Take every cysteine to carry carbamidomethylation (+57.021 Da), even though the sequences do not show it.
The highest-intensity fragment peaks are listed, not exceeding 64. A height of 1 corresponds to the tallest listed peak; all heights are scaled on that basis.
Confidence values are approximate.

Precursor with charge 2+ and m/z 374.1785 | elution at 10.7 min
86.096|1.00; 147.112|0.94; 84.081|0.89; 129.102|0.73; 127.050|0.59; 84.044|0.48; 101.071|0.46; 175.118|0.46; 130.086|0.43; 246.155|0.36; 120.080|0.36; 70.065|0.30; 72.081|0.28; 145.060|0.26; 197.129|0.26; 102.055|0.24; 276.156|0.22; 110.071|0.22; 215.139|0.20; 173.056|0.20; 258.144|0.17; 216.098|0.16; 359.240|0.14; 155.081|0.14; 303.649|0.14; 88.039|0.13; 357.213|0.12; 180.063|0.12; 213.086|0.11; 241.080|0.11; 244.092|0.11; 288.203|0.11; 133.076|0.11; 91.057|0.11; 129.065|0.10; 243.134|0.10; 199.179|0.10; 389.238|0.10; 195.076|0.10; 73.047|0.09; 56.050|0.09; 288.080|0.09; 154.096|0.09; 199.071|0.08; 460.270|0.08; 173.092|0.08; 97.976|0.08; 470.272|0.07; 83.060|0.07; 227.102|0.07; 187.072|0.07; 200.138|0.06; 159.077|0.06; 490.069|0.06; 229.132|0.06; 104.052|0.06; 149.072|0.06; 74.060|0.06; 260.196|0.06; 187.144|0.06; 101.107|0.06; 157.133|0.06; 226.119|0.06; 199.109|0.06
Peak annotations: 147.112 is y1 +K, 276.156 is y2 +E, 389.238 is y3 +L, 460.270 is y4 +A, 173.056 is b2 +GD, 288.080 is b3 +D, 129.102 is y1-H2O, 130.086 is y1-NH3, 258.144 is y2-H2O, 145.060 is a2, 84.044 is Imm-E-H2O, 84.081 is Imm-K-NH3, 86.096 is Imm-L/I, 88.039 is Imm-D, 101.107 is Imm-K, 102.055 is Imm-E
Rank 1: GDDALEK
Confidence in the match: strong
PTMs: none
Chemical formula: C30H50N8O14
Calculated monoisotopic mass: 746.3446 Da
Precursor mass error: -2.9 ppm
Explained intensity: 47%
Source protein: Phosphoserine aminotransferase (PSAT1, Q9Y617)
Organism: Homo sapiens
Order not fixed by the main ion series: G1-D2

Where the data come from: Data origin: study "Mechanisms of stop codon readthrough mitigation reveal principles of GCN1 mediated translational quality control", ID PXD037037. Species listed for the study: Caenorhabditis elegans and Homo sapiens. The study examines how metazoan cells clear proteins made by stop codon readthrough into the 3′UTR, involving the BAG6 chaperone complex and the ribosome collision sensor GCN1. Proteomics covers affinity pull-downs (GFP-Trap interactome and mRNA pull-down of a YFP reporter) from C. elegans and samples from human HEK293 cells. enzyme=trypsin. Recorded with HCD fragmentation (instrument: Q Exactive HF).